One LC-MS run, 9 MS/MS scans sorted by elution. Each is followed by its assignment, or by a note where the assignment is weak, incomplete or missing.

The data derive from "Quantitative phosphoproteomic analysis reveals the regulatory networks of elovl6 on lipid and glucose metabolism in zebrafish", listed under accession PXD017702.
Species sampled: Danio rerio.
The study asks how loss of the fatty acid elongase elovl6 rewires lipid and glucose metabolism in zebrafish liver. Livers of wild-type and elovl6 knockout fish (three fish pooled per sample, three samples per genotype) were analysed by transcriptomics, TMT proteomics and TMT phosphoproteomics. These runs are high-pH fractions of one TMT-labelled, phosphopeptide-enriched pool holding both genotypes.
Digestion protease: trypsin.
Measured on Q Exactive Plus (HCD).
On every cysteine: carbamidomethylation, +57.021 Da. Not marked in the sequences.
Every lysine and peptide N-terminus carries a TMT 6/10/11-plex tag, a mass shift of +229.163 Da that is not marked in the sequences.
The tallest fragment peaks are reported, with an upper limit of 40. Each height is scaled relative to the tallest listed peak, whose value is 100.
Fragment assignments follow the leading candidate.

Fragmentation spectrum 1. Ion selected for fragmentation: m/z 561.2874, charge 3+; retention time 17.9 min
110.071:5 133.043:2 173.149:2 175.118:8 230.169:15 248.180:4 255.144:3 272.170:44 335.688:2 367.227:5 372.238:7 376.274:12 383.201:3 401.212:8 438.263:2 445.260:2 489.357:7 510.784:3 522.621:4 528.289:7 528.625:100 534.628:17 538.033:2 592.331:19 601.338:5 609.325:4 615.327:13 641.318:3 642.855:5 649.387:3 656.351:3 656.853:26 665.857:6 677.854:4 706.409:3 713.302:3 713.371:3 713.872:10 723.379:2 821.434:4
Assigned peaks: 175.118 -> y1 +R, 272.170 -> y2 +P, 401.212 -> y3 +E, 510.784 -> y6 2+ +FKD, 367.227 -> b1 +H, 438.263 -> b2 +A, 641.318 -> b7 2+, 255.144 -> y2-NH3, 383.201 -> y3-H2O, 609.325 -> y9-H3PO4 2+, 592.331 -> b7-H3PO4 2+, 656.853 -> b8-H3PO4 2+, 528.625 -> p-H3PO4 3+, 110.071 -> H immonium, 230.169 -> intact tag
Proposed peptides:
* HAGS[Phospho]FKDEPR, probability 0.99
Bonds covered: 6 of 9 | Organism: Danio rerio

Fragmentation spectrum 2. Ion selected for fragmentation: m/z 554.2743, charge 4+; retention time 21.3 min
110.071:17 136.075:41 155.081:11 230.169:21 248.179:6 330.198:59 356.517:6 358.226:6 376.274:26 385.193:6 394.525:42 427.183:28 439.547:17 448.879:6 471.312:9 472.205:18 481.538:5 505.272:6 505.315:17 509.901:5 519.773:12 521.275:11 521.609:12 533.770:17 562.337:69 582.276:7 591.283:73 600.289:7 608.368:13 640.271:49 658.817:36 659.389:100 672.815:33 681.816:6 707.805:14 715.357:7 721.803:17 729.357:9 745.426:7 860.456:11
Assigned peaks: 376.274 -> y1 +K, 505.315 -> y2 +E, 562.337 -> y3 +G, 659.389 -> y4 +P, 330.198 -> y4 2+, 358.226 -> b1 +Q, 471.312 -> b2 +I, 608.368 -> b3 +H, 745.426 -> b4 +H, 860.456 -> b5 +D, 640.271 -> b8 2+ +S[Phospho]HD, 427.183 -> b8 3+, 721.803 -> b9 2+ +Y, 481.538 -> b9 3+, 533.770 -> b7-H3PO4 2+, 591.283 -> b8-H3PO4 2+, 672.815 -> b9-H3PO4 2+, 729.357 -> b10-H3PO4 2+, 155.081 -> internal PG, 110.071 -> H immonium, 136.075 -> Y immonium, 230.169 -> intact tag
Proposed peptides:
* QIHHDS[Phospho]HDYIPGEK, probability 0.99
Bonds covered: 11 of 13 | Organism: Danio rerio

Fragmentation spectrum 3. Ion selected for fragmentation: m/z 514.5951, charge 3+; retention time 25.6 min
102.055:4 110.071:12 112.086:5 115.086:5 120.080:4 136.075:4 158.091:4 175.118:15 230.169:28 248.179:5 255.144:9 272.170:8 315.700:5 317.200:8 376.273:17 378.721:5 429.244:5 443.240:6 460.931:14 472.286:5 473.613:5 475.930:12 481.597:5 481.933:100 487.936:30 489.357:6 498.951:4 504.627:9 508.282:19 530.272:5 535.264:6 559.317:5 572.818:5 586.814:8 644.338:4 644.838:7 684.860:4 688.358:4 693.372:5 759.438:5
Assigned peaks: 175.118 -> y1 +R, 272.170 -> y2 +P, 472.286 -> y4 +SI, 559.317 -> y5 +S, 688.358 -> y6 +E, 315.700 -> b3 2+ +MLR, 158.091 -> y1-NH3, 255.144 -> y2-NH3, 378.721 -> b5-H3PO4 2+, 443.240 -> b6-H3PO4 2+, 530.272 -> b8-H3PO4 2+, 586.814 -> b9-H3PO4 2+, 481.933 -> p-H3PO4 3+, 102.055 -> E immonium, 112.086 -> R-NH3 immonium, 230.169 -> intact tag
Proposed peptides:
* MLRGS[Phospho]ESSIPR, probability 0.99
Bonds covered: 6 of 10 | Organism: Danio rerio

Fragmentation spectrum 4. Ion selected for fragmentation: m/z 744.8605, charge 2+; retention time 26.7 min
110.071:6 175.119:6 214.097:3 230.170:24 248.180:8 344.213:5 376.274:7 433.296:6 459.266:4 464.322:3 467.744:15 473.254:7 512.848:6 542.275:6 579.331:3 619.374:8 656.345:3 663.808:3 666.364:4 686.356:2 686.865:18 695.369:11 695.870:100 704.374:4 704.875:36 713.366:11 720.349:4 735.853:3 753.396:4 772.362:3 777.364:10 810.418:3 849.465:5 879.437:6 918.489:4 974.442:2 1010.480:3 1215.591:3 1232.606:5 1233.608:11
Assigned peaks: 376.274 -> y1 +K, 433.296 -> y2 +G, 619.374 -> y3 +W, 849.465 -> y5 +TE, 344.213 -> b1 +N, 473.254 -> b2 +E, 918.489 -> y6-H3PO4, 542.275 -> b3-H3PO4, 772.362 -> b5-H3PO4, 695.870 -> p-H3PO4 2+, 735.853 -> p-H2O 2+, 230.170 -> intact tag
Proposed peptides:
* NES[Phospho]TEWGK, probability 0.99
Bonds covered: 6 of 7 | Organism: Danio rerio

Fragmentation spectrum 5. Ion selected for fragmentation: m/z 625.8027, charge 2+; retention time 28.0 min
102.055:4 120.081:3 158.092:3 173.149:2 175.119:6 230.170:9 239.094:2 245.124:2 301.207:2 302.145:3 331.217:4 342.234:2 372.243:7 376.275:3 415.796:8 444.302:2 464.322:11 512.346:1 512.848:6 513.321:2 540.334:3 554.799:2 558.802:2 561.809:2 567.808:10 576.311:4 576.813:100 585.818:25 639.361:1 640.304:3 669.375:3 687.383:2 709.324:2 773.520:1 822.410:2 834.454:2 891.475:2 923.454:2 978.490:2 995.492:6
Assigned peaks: 175.119 -> y1 +R, 640.304 -> y6, 331.217 -> b1 +T, 444.302 -> b2 +L, 158.092 -> y1-NH3, 245.124 -> y2-NH3, 302.145 -> y3-NH3, 709.324 -> y7-H3PO4, 822.410 -> y8-H3PO4, 513.321 -> b3-H3PO4, 687.383 -> b5-H3PO4, 834.454 -> b6-H3PO4, 891.475 -> b7-H3PO4, 576.813 -> p-H3PO4 2+, 120.081 -> F immonium, 230.170 -> intact tag
Proposed peptides:
* TLS[Phospho]SSFGSR, probability 0.95
Bonds covered: 4 of 8 | Organism: Danio rerio

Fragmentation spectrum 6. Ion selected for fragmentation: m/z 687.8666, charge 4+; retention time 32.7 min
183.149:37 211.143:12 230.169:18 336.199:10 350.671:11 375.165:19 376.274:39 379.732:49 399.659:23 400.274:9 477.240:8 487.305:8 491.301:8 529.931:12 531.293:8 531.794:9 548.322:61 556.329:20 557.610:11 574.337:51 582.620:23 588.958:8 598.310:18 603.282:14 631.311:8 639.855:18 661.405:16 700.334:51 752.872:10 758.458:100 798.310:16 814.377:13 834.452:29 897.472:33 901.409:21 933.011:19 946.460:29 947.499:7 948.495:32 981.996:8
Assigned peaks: 376.274 -> y1 +K, 491.301 -> y2 +D, 548.322 -> y3 +G, 661.405 -> y4 +I, 758.458 -> y5 +P, 379.732 -> y5 2+, 598.310 -> y21 4+, 752.872 -> b11 2+, 946.460 -> b16 2+, 631.311 -> b16 3+, 531.293 -> y3-NH3, 897.472 -> b16-H3PO4 2+, 183.149 -> internal PI-CO, 211.143 -> internal PI, 230.169 -> intact tag
Proposed peptides:
* EGRGS[Phospho]QRPDVLTTGAGVPIGDK, probability 0.75
* EGRGSQRPDVLT[Phospho]TGAGVPIGDK, probability 0.05
* EGRGSQRPDVLTT[Phospho]GAGVPIGDK, probability 0.05
These differ only in where the modification sits.
Organism: Danio rerio

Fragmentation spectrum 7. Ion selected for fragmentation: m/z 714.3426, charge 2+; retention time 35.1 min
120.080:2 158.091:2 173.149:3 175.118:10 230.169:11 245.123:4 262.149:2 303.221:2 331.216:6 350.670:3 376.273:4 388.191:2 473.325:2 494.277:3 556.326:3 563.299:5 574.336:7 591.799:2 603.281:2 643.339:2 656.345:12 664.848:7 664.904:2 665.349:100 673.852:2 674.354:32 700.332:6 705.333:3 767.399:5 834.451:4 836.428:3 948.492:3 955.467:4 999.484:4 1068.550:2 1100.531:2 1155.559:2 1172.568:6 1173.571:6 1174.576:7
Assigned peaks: 175.118 -> y1 +R, 262.149 -> y2 +S, 767.399 -> y7, 331.216 -> b1 +T, 494.277 -> b2 +Y, 158.091 -> y1-NH3, 245.123 -> y2-NH3, 836.428 -> y8-H3PO4, 999.484 -> y9-H3PO4, 563.299 -> b3-H3PO4, 955.467 -> b7-H3PO4, 1068.550 -> b8-H3PO4, 303.221 -> a1, 665.349 -> p-H3PO4 2+, 705.333 -> p-H2O 2+, 120.080 -> F immonium, 230.169 -> intact tag
Proposed peptides:
* TYS[Phospho]FSSAISR, probability 0.98
Bonds covered: 5 of 9 | Organism: Danio rerio

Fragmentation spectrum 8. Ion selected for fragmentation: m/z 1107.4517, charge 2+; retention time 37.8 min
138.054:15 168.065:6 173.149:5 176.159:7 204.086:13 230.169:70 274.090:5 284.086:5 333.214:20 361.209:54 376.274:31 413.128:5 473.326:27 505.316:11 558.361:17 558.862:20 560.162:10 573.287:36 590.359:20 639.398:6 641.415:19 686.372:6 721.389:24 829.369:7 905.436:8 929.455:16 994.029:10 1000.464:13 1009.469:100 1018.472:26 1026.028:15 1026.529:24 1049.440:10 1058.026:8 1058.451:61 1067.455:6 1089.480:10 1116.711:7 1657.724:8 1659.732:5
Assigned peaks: 376.274 -> y1 +K, 505.316 -> y2 +E, 721.389 -> y4 +SE, 361.209 -> b1 +M, 573.287 -> b3 +PD, 686.372 -> b4 +L, 929.455 -> b6 +QD, 905.436 -> y6-H3PO4, 333.214 -> a1, 1058.451 -> p-H3PO4 2+, 230.169 -> intact tag
Proposed peptides:
* MPDLQDS[Phospho]DS[Phospho]DSEEK, probability 0.98
Bonds covered: 7 of 13 | Organism: Danio rerio

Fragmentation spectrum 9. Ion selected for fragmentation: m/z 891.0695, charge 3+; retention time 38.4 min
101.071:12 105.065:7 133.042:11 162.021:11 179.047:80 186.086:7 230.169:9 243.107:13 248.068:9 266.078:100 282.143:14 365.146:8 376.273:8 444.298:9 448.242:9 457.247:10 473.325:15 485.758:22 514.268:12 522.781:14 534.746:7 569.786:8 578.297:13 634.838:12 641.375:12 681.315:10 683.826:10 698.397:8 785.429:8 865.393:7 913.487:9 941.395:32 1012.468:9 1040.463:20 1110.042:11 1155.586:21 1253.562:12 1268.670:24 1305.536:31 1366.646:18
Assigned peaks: 179.047 -> y1 +C, 266.078 -> y2 +S, 365.146 -> y3 +V, 1305.536 -> y12, 444.298 -> b2 +TL, 1253.562 -> b10, 1366.646 -> b11 +L, 248.068 -> y2-H2O, 641.375 -> b4-H3PO4, 698.397 -> b5-H3PO4, 785.429 -> b6-H3PO4, 865.393 -> b6-H2O, 913.487 -> b7-H3PO4, 1155.586 -> b10-H3PO4, 1268.670 -> b11-H3PO4, 186.086 -> internal QG, 243.107 -> internal QGG, 282.143 -> internal PPS, 101.071 -> Q immonium, 133.042 -> C(cam) immonium, 230.169 -> intact tag
Proposed peptides:
* TLS[Phospho]QGSQGGQLPPSPSNTMEVSC, probability 0.65
* TLSQGS[Phospho]QGGQLPPSPSNTMEVSC, probability 0.25
These differ only in where the modification sits.
Organism: Danio rerio